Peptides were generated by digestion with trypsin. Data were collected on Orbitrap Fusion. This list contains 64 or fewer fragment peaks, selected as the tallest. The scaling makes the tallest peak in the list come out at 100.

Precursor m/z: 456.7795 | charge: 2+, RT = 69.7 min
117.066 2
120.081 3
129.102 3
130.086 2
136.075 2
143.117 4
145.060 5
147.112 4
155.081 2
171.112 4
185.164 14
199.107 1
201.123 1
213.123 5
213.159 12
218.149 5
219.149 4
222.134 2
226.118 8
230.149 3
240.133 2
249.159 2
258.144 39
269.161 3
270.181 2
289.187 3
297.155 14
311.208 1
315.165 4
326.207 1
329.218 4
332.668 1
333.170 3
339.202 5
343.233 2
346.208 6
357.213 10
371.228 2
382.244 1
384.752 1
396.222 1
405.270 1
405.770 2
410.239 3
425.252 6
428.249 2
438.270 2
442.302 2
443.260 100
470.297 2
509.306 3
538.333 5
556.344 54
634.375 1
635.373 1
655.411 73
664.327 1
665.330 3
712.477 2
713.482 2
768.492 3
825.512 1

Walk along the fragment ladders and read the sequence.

The neutral mass of the precursor (m/z 456.7795, 2+) is 911.544 Da.

y-ion ladder, read starting at the C-terminus, from H2O plus a proton (19.018):
y1 147.112: +128.094 = K
y2 218.149: +71.037 = A
y3 289.187: +71.038 = A
y4 346.208: +57.021 = G
y5 443.260: +97.052 = P
y6 556.344: +113.084 = L/I
y7 655.411: +99.067 = V
y8 768.492: +113.081 = L/I
y9 825.512: +57.020 = G
What is left from the last y ion to MH+: 87.04 = S

In the b series, reading runs from the N-terminus and begins at a proton (1.007):
b2 145.060: +144.053 = a gap (could be G + S, in either order)
b3 258.144: +113.084 = L/I
b4 357.213: +99.069 = V
b5 470.297: +113.084 = L/I

The peptide comes out as SGIVLPGAAK, calculated mass 911.544 Da. These steps cannot tell L from I.

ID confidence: 0.99
Explained peaks: y1 = 147.112, y2 = 218.149, y3 = 289.187, y4 = 346.208, y5 = 443.260, y5^2+ = 222.134, y6 = 556.344, y7 = 655.411, y8 = 768.492, y8^2+ = 384.752, y9 = 825.512, b2 = 145.060, b3 = 258.144, b4 = 357.213, b5 = 470.297, y1-H2O = 129.102, y1-NH3 = 130.086, y2-NH3 = 201.123, b3-H2O = 240.133, b4-H2O = 339.202, a2 = 117.066, a3 = 230.149, a4 = 329.218, a5 = 442.302, GI-CO internal = 143.117, PG internal = 155.081, GI internal = 171.112, IV-CO internal = 185.164, IV internal = 213.159, PGA internal = 226.118, GIV internal = 270.181, PGAA internal = 297.155